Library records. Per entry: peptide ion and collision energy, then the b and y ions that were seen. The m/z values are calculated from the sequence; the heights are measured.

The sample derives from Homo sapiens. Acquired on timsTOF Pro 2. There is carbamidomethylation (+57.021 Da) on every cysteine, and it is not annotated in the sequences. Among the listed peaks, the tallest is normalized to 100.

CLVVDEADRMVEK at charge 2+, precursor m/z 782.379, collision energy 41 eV
	274.12 93 b2
	373.19 100 b3
	506.26 100 y4
	587.29 18 b5
	716.33 38 b6
	848.43 40 y7
	902.39 52 b8
	977.47 30 y8
	1092.50 26 y9
	1191.57 44 y10
	1288.60 9 b11
	1290.64 70 y11
	1417.65 50 b12

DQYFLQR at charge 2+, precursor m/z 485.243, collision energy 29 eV
	244.09 51 b2
	303.18 33 y2
	407.16 60 b3
	416.26 65 y3
	563.33 100 y4
	726.39 82 y5

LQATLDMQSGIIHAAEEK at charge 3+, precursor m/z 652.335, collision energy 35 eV
	276.16 88 y2
	313.19 88 b3
	405.20 52 y3
	476.24 71 y4
	547.27 66 y5
	591.81 52 y11^2
	642.35 74 b6
	657.33 100 y12^2
	684.33 99 y6
	714.84 73 y13^2
	740.38 80 b14^2
	771.39 86 y14^2
	797.42 47 y7
	821.91 58 y15^2
	857.43 95 y16^2
	910.50 10 y8
	921.46 26 y17^2
	967.52 99 y9
	1054.55 58 y10
	1182.61 26 y11
	1313.65 50 y12
	1428.68 46 y13

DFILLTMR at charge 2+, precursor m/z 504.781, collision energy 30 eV
	263.10 32 b2
	376.19 34 b3
	407.21 60 y3
	520.29 100 y4
	633.38 81 y5
	746.46 98 y6

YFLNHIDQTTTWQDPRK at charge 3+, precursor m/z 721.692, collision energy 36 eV
	311.14 44 b2
	400.27 36 y3
	415.22 60 y6^2
	465.74 42 y7^2
	515.29 38 y4
	516.25 53 b8^2
	516.27 30 y8^2
	538.27 41 b4
	566.77 72 b9^2
	566.79 100 y9^2
	617.30 38 b10^2
	630.82 56 y10^2
	643.35 37 y5
	667.82 46 b11^2
	675.32 52 b5
	688.33 33 y11^2
	744.88 46 y12^2
	760.86 42 b12^2
	788.41 29 b6
	813.41 45 y13^2
	829.43 38 y6
	870.43 24 y14^2
	882.40 70 b14^2
	903.44 13 b7
	926.97 37 y15^2
	930.48 37 y7
	1000.50 39 y16^2
	1008.98 38 b16^2
	1031.49 48 b8
	1031.53 36 y8
	1132.54 49 b9
	1132.57 16 y9
	1233.59 11 b10
	1334.64 35 b11

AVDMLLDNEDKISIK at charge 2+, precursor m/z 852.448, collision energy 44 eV
	347.23 65 y3
	417.18 100 b4
	530.26 10 b5
	588.41 92 y5
	643.35 26 b6
	703.43 62 y6
	946.52 54 y8
	1061.55 25 y9
	1174.63 9 y10
	1287.72 39 y11